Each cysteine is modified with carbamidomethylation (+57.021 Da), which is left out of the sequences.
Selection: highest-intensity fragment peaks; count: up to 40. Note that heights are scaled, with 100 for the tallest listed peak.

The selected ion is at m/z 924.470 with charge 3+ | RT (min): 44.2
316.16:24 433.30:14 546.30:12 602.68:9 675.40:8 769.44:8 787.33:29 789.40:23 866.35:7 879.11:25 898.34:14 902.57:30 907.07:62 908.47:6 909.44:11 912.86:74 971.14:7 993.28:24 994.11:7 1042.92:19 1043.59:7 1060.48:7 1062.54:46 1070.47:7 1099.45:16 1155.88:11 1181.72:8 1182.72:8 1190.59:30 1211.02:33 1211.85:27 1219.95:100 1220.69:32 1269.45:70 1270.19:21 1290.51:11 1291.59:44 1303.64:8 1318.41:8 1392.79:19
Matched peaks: {"y23^2": 1219.95, "y24^2": 1269.45, "b18^2": 902.57, "y25^3": 879.11, "b3-H2O": 316.16, "y19^2": 993.28, "y20^2": 1042.92, "y21^2": 1099.45, "b25-H2O^2 or b25-NH3^2": 1290.51, "y22^2": 1155.88, "b7-H2O": 769.44, "y11": 1181.72, "b19^2": 971.14}
Possible peptides:
1. HPVQLIVPSANPLSDAAAHSEVFGHR and a sodium ion in place of a proton (+21.982 Da), position not fixed by the fragments (40%)

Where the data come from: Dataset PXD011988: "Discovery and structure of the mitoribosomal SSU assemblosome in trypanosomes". The specimen is from Trypanosoma brucei brucei TREU927. Sample details: strain: TREU927; material: affinity-purified mitoribosomal small subunit assembly intermediate. Proteolysis was carried out with trypsin. The experiment used LTQ Orbitrap Elite as its mass spectrometer. Fragments were measured at unit resolution, so match them within 0.5 m/z.